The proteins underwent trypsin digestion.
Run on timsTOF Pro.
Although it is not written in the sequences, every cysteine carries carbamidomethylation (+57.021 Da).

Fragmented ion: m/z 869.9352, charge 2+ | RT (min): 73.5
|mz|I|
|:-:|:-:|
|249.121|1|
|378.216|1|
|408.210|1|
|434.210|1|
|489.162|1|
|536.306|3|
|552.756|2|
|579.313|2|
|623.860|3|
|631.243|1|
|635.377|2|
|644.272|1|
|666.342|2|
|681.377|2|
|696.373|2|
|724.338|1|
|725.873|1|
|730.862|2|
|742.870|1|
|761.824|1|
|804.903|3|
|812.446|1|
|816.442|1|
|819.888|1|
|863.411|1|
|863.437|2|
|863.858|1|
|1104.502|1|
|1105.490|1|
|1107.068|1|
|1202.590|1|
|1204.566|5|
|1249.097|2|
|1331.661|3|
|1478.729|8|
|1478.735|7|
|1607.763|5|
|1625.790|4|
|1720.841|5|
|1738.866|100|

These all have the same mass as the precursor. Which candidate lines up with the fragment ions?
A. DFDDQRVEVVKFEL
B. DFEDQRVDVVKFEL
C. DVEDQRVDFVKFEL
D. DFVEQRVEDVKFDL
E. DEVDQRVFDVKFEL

Answer: A, DFDDQRVEVVKFEL. The matched b and y ions number 11 for A, 9 for B, 9 for C, 1 for D and 9 for E.

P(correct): 99%
Fragment ions:
408.210 y3+
536.306 y4+
552.756 b9++
623.860 y10++
635.377 y5+
666.342 b11++
681.377 y11++
730.862 b12-H2O++
1104.502 b9+
1331.661 b11+
1478.729 b12+
1607.763 b13+
1738.866 prec+